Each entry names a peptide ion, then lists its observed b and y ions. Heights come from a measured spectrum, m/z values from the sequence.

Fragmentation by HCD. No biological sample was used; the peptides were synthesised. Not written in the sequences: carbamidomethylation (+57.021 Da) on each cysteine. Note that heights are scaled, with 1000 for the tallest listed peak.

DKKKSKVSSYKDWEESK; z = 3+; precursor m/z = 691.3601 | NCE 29
147.113 / 623 y1+
234.145 / 621 y2+
244.129 / 281 b2+
640.372 / 166 b11++
786.881 / 457 y13++
793.336 / 304 y6+
850.928 / 841 y14++
914.976 / 1000 y15++
919.968 / 582 b15++
921.431 / 233 y7+
963.484 / 364 b16++

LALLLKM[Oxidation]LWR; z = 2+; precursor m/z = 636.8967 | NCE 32
175.119 / 439 y1+
185.128 / 609 b2+
298.213 / 1000 b3+
361.198 / 156 y2+
375.210 / 97 y5++
411.297 / 439 b4+
431.752 / 169 y6++
474.282 / 156 y3+
488.294 / 211 y7++
544.836 / 661 y8++
580.355 / 380 y9++
621.318 / 333 y4+
749.413 / 627 y5+
862.497 / 575 y6+
912.595 / 120 b8+
975.581 / 363 y7+

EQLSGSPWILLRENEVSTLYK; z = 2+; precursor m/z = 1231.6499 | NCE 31
147.113 / 167 y1+
258.108 / 441 b2+
310.176 / 1000 y2+
423.260 / 171 y3+
524.308 / 356 y4+
611.340 / 570 y5+
710.408 / 115 y6+
931.015 / 530 y15++
998.494 / 108 b9+
1003.041 / 386 y17++
1020.523 / 113 b18++
1046.557 / 165 y18++
1103.099 / 281 y19++
1167.129 / 132 y20++
1464.806 / 154 y12+

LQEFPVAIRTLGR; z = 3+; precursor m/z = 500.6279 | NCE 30
175.119 / 17 y1+
232.140 / 3 y2+
242.150 / 145 b2+
301.690 / 2 y5++
345.224 / 3 y3+
358.232 / 4 y6++
371.193 / 37 b3+
393.751 / 22 y7++
443.285 / 18 y8++
446.272 / 8 y4+
491.811 / 321 y9++
518.261 / 3 b4+
565.346 / 311 y10++
602.373 / 2 y5+
629.867 / 1000 y11++
663.382 / 3 b12++
693.896 / 153 y12++
786.494 / 2 y7+
885.563 / 2 y8+
982.616 / 5 y9+

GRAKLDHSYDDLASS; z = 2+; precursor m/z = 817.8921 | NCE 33
193.082 / 71 y2+
214.130 / 28 b2+
389.720 / 64 b7++
413.262 / 37 b4+
433.236 / 89 b8++
514.767 / 77 b9++
526.346 / 42 b5+
572.281 / 219 b10++
629.794 / 1000 b11++
641.373 / 232 b6+
686.336 / 463 b12++
721.855 / 430 b13++
765.371 / 84 b14++
778.432 / 100 b7+
865.464 / 39 b8+
1028.527 / 25 b9+
1143.554 / 45 b10+
1258.581 / 59 b11+

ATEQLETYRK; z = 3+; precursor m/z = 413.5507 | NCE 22
147.113 / 12 y1+
173.092 / 237 b2+
233.642 / 4 y3++
284.166 / 47 y4++
302.135 / 4 b3+
303.214 / 12 y2+
348.687 / 23 y5++
405.229 / 81 y6++
430.193 / 12 b4+
466.277 / 30 y3+
469.259 / 185 y7++
533.780 / 1000 y8++
543.277 / 10 b5+
567.325 / 91 y4+
584.304 / 658 y9++
672.320 / 2 b6+
696.367 / 56 y5+
809.452 / 56 y6+
937.510 / 11 y7+

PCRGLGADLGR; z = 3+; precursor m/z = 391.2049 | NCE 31
175.119 / 204 y1+
232.140 / 121 y2+
236.110 / 39 b4++
292.652 / 30 b5++
345.224 / 359 y3+
414.192 / 93 b3+
414.195 / 93 b8++
457.762 / 117 y9++
460.251 / 272 y4+
471.213 / 43 b4+
531.289 / 52 y5+
537.777 / 1000 y10++
584.297 / 43 b5+
588.310 / 210 y6+
641.319 / 105 b6+
758.416 / 60 y8+
827.383 / 40 b8+

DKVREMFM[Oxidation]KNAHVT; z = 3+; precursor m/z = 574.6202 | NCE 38
110.071 / 1000 immonium H
120.066 / 443 y1+
214.119 / 25 y4++
219.134 / 398 y2+
244.129 / 218 b2+
250.153 / 45 b4++
314.674 / 111 b5++
335.188 / 31 y6++
343.198 / 137 b3+
356.193 / 294 y3+
380.195 / 109 b6++
408.705 / 31 y7++
427.230 / 173 y4+
453.729 / 116 b7++
541.273 / 200 y5+
591.294 / 58 b9++
628.341 / 187 b5+
669.368 / 168 y6+
683.834 / 90 b11++
739.866 / 40 y12++
752.363 / 367 b12++
759.382 / 273 b6+
816.403 / 45 y7+
906.450 / 226 b7+
1053.486 / 42 b8+

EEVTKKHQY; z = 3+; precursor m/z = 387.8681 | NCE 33
182.081 / 894 y1+
310.140 / 252 y2+
402.722 / 1000 y6++
447.199 / 418 y3+
452.256 / 314 y7++
575.294 / 561 y4+
703.389 / 256 y5+

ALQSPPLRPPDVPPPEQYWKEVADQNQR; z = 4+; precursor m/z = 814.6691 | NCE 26
175.119 / 13 y1+
185.128 / 165 b2+
313.187 / 176 b3+
400.219 / 159 b4+
417.220 / 11 y3+
497.272 / 10 b5+
544.278 / 21 y9++
545.279 / 99 y4+
629.971 / 23 y15+++
636.359 / 8 b12++
637.318 / 24 y10++
660.306 / 35 y5+
662.322 / 147 y16+++
718.849 / 15 y11++
731.343 / 60 y6+
782.879 / 32 y12++
798.389 / 25 y20+++
830.411 / 56 y7+
850.423 / 21 y21+++
863.510 / 16 b8+
888.117 / 11 y22+++
895.926 / 36 y14++
920.468 / 171 y23+++
944.453 / 120 y15++
947.152 / 41 b25+++
952.819 / 1000 y24+++
959.454 / 89 y8+
981.830 / 654 y25+++
992.979 / 161 y16++
1024.516 / 127 y26+++
1042.513 / 66 y17++
1087.549 / 62 y9+
1148.553 / 7 y19++
1197.080 / 21 y20++
1271.711 / 20 b12+
1273.628 / 30 y10+
1380.199 / 9 y23++